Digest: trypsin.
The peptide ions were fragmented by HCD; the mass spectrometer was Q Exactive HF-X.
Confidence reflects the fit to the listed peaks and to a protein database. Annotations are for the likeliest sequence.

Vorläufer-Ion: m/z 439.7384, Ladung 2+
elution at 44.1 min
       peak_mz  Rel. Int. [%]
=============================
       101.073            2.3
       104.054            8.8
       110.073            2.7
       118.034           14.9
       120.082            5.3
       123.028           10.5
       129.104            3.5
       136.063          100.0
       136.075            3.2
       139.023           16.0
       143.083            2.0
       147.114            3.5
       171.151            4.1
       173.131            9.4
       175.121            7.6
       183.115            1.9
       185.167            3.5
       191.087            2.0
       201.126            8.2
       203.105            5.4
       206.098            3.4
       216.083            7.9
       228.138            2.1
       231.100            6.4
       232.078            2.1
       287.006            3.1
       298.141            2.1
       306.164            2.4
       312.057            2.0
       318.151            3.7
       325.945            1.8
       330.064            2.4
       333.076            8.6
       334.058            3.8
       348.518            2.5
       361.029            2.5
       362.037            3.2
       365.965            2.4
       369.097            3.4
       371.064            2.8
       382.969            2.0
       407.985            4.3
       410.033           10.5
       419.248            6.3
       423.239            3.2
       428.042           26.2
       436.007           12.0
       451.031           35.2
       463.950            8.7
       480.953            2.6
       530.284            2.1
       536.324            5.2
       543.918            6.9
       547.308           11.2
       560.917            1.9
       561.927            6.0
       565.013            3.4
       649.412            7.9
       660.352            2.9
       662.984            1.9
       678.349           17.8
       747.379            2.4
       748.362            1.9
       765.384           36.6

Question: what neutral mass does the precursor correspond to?
Computed: 877.462 Da. Method: (m/z − 1.00728) × 2.

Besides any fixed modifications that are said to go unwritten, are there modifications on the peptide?
Modifications to report: none.

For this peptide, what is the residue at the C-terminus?
Arginine, R.

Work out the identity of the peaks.
y1 = 175.121 | y2 = 306.164 | y3 = 419.248 | y4 = 547.308 | y5 = 678.349 | y6 = 765.384 | b2 = 201.126 | y4-NH3 = 530.284 | y6-H2O = 747.379 | y6-NH3 = 748.362 | b2-H2O = 183.115 | a2 = 173.131 | immonium Q = 101.073 | immonium M = 104.054

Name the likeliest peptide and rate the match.
ISMQLMR
Confidence: confident

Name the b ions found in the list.
b2.